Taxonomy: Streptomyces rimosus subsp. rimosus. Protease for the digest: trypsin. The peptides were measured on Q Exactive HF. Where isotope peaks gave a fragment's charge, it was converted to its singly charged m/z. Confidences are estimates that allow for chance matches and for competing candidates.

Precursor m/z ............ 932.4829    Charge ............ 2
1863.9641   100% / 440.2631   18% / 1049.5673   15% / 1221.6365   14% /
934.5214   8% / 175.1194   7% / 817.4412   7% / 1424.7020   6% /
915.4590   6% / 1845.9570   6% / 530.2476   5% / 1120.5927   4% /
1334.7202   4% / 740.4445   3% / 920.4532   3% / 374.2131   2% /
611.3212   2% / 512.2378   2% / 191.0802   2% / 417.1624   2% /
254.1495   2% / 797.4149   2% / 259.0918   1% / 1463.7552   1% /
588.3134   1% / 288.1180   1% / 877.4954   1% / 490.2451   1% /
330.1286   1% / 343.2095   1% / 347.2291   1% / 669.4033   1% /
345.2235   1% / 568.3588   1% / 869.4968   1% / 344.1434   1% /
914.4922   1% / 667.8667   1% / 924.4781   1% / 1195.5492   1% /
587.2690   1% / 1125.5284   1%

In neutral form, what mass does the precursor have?
In daltons, 1862.951, from (m/z − 1.00728) × 2.

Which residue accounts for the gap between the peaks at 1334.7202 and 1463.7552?
Gap 129.0350: glutamate (E), residue mass 129.0426.

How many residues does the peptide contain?
Number of residues: 18.

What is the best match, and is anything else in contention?
LSAEEITADGHATKPPAR [99%]

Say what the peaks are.
y1+: 175.1194
y3+: 343.2095
y4+: 440.2631
y5+: 568.3588
y6+: 669.4033
y7+: 740.4445
y8+: 877.4954
y9+: 934.5214
y11+: 1120.5927
y12+: 1221.6365
y12++: 611.3212
y13+: 1334.7202
y13++: 667.8667
y14+: 1463.7552
b5+: 530.2476
b12+: 1195.5492
b14+: 1424.7020
b3-H2O+: 254.1495
b5-H2O+: 512.2378
b8-H2O+: 797.4149
precursor+: 1863.9641
internal EE: 259.0918
internal SAE: 288.1180
internal AEE: 330.1286
internal SAEE: 417.1624

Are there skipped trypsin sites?
None were missed.